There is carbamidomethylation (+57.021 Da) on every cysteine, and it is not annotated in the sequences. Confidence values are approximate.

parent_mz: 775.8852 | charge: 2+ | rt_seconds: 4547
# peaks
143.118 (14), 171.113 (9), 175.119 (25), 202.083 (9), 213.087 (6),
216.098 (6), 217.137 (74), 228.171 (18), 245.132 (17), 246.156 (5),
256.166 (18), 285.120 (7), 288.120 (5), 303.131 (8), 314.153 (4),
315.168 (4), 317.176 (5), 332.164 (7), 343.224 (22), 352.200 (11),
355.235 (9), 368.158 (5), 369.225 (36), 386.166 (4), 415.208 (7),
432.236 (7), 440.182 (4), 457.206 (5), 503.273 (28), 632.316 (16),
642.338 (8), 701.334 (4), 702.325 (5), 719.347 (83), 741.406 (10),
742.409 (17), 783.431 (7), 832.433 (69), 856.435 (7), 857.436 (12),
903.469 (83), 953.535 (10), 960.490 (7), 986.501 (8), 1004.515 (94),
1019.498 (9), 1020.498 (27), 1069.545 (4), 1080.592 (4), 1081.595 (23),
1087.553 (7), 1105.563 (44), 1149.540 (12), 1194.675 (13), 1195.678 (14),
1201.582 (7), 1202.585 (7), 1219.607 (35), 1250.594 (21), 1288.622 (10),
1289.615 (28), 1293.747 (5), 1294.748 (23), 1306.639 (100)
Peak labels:
| m/z | ion |
|---|---|
| 175.12 | y1 |
| 246.16 | y2 |
| 432.24 | y3 |
| 503.27 | y4 |
| 632.32 | y5 |
| 903.47 | y8 |
| 1004.52 | y9 |
| 1105.56 | y10 |
| 1219.61 | y11 |
| 1306.64 | y12 |
| 245.13 | b2 |
| 332.16 | b3 |
| 415.21 | y3-NH3 |
| 986.50 | y9-H2O |
| 1087.55 | y10-H2O |
| 1202.59 | y11-NH3 |
| 1288.62 | y12-H2O |
| 1289.62 | y12-NH3 |
| 314.15 | b3-H2O |
| 701.33 | b7-H2O |
| 217.14 | a2 |
| 202.08 | internal-SN |
| 216.10 | internal-NT |
| 285.12 | internal-SNT-H2O |
| 288.12 | internal-SEA |
| 303.13 | internal-SNT |
| 315.17 | internal-LSN |
Likeliest peptide: MLSNTTAISEAWAR - confident, 99%
PTMs: none; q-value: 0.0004

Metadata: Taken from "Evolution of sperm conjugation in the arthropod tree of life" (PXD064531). Conditions of this sample: organism: Cuerna striata; material: spermatostyles (pooled from several males); extract: SDS-PAGE gel slice, in-gel tryptic digest; fraction: gel slice 2. Proteolytic enzyme: trypsin. Note that the instrument was Orbitrap Fusion Lumos.